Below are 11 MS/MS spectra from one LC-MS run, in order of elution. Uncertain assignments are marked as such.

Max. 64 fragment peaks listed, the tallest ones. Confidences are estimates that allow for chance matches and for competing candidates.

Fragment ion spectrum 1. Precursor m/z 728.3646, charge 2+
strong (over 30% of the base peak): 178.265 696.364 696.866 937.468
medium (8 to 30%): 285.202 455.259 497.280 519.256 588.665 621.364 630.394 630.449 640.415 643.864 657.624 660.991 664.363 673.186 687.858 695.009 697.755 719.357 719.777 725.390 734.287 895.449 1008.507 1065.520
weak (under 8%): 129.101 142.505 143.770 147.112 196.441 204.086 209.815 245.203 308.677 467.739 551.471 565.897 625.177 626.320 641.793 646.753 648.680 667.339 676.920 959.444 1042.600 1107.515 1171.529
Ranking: {"RFSGC(+71.04)TLTDGSLK": "outside chance, 35%", "none of these": "favoured, 65%"}
Marked peaks: b8 = 937.468, parent-H2O++ = 719.357, y10 = 1065.520, y9 = 1008.507, y12-NH3++ = 641.793, y1 = 147.112, y1-H2O = 129.101

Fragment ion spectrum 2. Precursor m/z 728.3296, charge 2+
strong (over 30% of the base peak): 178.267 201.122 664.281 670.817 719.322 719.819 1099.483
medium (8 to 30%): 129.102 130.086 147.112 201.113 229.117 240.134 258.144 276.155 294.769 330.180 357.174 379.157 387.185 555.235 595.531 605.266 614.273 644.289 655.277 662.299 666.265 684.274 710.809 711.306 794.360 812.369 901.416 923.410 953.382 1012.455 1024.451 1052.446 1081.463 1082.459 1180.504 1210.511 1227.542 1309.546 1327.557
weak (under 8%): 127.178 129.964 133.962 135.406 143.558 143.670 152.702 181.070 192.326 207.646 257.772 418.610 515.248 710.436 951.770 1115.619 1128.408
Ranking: {"DLQSAEKEEQEK with a sodium ion in place of a proton (+21.982 Da) (unlocalised)": "probable, 90%"}
Protein match: Synaptotagmin (SYT1, A0A096MSC6) | Position in protein: 345-356
Marked peaks: parent-NH3++ = 719.819, a2 = 201.122, y9 = 1099.483, parent-H2O++ = 719.322, y11++ = 670.817, y10++ = 614.273, b10 = 1180.504, b11++ = 655.277, b9 = 1052.446, y8 = 1012.455, y2-H2O = 258.144, y5 = 684.274, y10 = 1227.542, y10-NH3 = 1210.511, b2 = 229.117, y1 = 147.112, y1-H2O = 129.102, b11 = 1309.546, y2 = 276.155, y6-H2O = 794.360, y5-H2O = 666.265, y7-H2O = 923.410, b3 = 357.174, y9-NH3 = 1082.459, y10-H2O++ = 605.266, y9-H2O = 1081.463, y1-NH3 = 130.086, b6 = 644.289, y3-NH3 = 387.185, a9 = 1024.451, y4 = 555.235, y6 = 812.369, y11-NH3++ = 662.299, b8 = 901.416, b5 = 515.248

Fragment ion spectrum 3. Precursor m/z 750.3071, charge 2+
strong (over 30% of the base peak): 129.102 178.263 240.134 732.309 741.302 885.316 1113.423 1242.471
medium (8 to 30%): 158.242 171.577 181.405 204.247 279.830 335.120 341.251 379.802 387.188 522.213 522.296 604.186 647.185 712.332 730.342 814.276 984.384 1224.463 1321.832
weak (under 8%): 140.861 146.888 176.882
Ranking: {"EKEEVAEEAQSGGD with a sodium ion in place of a proton (+21.982 Da) (unlocalised)": "uncertain, 40%", "none of these": "uncertain, 60%"}
Marked peaks: y12 = 1242.471, y9 = 885.316, parent-H2O++ = 741.302, y11 = 1113.423, b2-H2O = 240.134, y10 = 984.384, y8 = 814.276, b3 = 387.188, y12-H2O = 1224.463, y4 = 335.120

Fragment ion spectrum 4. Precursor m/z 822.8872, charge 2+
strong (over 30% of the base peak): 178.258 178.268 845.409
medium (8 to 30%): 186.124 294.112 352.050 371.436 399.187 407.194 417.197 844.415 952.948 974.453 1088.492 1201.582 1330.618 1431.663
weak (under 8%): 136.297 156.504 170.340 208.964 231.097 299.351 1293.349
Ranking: {"NVTELNEPLSN(+0.98)EER": "favoured, 80%", "none of these": "outside chance, 20%"}
Marked peaks: y7 = 845.409, y9 = 1088.492, y12 = 1431.663, y10 = 1201.582, y11 = 1330.618, y8 = 974.453, a2 = 186.124

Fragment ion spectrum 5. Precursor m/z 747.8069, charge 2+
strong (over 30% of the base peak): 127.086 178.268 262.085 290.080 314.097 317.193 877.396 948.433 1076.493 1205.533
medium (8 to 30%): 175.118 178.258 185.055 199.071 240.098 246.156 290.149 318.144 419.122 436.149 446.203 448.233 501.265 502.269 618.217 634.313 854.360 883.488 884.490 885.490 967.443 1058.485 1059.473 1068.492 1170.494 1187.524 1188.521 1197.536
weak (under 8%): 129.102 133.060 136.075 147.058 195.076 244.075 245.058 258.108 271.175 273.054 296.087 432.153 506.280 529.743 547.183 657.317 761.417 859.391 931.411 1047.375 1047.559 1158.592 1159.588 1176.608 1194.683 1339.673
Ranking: no reliable match

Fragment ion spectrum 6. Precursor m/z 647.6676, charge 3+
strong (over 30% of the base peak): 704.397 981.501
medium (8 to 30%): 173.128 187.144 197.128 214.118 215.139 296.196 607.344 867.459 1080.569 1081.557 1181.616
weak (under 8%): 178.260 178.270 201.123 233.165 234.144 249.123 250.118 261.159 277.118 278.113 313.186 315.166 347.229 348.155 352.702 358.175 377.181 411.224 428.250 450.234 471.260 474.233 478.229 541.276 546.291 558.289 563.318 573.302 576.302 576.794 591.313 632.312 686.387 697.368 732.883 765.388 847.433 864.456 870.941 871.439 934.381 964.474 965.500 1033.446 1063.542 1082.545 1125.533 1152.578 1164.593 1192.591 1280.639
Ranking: {"TVFEALQAPAC(+57.02)HE(+14.02)NLVK": "outside chance, 35%", "none of these": "favoured, 65%"}
Marked peaks: a2 = 173.128, b2 = 201.123, y10 = 1152.578, y15++ 13C = 871.439, y13++ = 732.883, y9++ = 541.276, y15++ = 870.941, y9-H2O = 1063.542, y10++ = 576.794, y12++ = 697.368, y11-NH3++ = 632.312, y11 = 1280.639

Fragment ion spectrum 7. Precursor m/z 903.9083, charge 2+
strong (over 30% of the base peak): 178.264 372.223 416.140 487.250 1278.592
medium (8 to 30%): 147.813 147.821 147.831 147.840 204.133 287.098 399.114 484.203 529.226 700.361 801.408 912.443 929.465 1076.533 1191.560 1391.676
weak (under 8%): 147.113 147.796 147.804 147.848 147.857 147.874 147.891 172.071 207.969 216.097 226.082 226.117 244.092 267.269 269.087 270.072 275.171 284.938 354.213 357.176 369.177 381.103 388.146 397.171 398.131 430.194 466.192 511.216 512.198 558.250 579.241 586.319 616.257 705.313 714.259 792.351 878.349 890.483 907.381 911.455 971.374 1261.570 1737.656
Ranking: {"NGN(+0.98)ELSDFQTNVDPAGK": "favoured, 65%", "N(+0.98)GNELSDFQTNVDPAGK": "outside chance, 35%"}
Marked peaks, assuming the first: y4 = 372.223, y12 = 1278.592, b4 = 416.140, y5 = 487.250, y8 = 801.408, y10 = 1076.533, y11 = 1191.560, b3 = 287.098, y13 = 1391.676, y2 = 204.133, y9 = 929.465, y7 = 700.361, b4-NH3 = 399.114, y9-NH3 = 912.443, b5 = 529.226, b3-H2O = 269.087, y6 = 586.319, b6 = 616.257, b5-NH3 = 512.198, b8 = 878.349, y3 = 275.171, y9-H2O = 911.455, b4-H2O = 398.131, y4-H2O = 354.213, b5-H2O = 511.216, y1 = 147.113, y12-NH3 = 1261.570, int. TNVD = 430.194, a4 = 388.146, b2 = 172.071, b3-NH3 = 270.072, int. PAG = 226.117, b7-NH3 = 714.259, int. TN = 216.097

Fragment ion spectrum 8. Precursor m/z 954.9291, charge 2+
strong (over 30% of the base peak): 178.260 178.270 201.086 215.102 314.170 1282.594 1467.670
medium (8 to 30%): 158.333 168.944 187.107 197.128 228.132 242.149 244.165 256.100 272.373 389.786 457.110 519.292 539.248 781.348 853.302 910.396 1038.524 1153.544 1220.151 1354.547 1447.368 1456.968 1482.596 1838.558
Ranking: {"DVVIQDDDVEC(+57.02)TMVE(+14.02)K": "outside chance, 35%", "none of these": "favoured, 65%"}
Marked peaks: b3 = 314.170, b2 = 215.102, a2 = 187.107, y12 = 1482.596, y11 = 1354.547, y7 = 910.396, y6 = 781.348

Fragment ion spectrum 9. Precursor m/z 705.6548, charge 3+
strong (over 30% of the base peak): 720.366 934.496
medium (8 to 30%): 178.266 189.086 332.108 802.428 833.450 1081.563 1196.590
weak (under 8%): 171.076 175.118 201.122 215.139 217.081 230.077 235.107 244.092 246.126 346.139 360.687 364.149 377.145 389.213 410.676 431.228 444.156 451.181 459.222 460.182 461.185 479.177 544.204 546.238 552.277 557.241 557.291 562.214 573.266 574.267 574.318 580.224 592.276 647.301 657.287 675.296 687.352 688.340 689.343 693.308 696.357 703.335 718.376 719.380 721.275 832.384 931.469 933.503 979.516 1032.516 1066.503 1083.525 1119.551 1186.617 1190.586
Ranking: {"DQGSYTC(+71.04)VASTELDQDLAK": "outside chance, 35%", "none of these": "favoured, 65%"}
Marked peaks: y7 = 802.428, y10 = 1119.551, y6 = 689.343, y8 = 931.469, y11 = 1190.586, b2 = 244.092, y9 = 1032.516, y5 = 574.318, y5-NH3 = 557.291, y2-NH3 = 201.122

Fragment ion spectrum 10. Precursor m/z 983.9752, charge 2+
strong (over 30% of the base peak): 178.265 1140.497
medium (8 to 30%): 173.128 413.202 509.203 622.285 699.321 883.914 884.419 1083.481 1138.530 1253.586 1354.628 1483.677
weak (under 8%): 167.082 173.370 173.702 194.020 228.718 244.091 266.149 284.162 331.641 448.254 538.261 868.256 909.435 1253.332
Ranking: {"SLPSVETLGC(+71.04)TSVIC(+57.02)SDK": "probable, 90%"}
Mods: propionamide on C10 and carbamidomethylation on C15
Marked peaks: y10 = 1140.497, y4 = 509.203, y11 = 1253.586, int. PSVE = 413.202, y13 = 1483.677, y12 = 1354.628, y5 = 622.285, y16++ 13C = 884.419, y9 = 1083.481, a2 = 173.128, y16++ = 883.914, y8 = 909.435, int. PSV = 284.162, int. PSV-H2O = 266.149

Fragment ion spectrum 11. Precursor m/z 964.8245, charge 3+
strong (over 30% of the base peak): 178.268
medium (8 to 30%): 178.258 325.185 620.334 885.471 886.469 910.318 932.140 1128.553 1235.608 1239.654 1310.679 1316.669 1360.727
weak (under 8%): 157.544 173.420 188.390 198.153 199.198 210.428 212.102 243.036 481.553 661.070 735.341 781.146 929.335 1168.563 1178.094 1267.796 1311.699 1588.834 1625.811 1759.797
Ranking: {"VPNINVC(+57.02)LED(+14.02)VSEVAPEKPVTTENPK": "outside chance, 20%", "VPNINVC(+57.02)LE(+14.02)DVSEVAPEKPVTTENPK": "outside chance, 15%", "none of these": "favoured, 65%"}
Marked peaks, assuming the first: y11 = 1239.654, y12 = 1310.679, y20++ = 1128.553, int. PNI = 325.185, b24-NH3++ = 1316.669, y8 13C = 886.469, y11++ = 620.334, y8 = 885.471, y15 = 1625.811, b10 = 1168.563, y21++ = 1178.094

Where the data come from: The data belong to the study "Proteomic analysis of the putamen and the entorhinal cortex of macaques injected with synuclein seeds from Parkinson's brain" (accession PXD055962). Conditions of this sample: organism: Papio (baboon). Proteolysis: trypsin. Mass spectrometer Orbitrap Fusion Lumos, fragmentation HCD.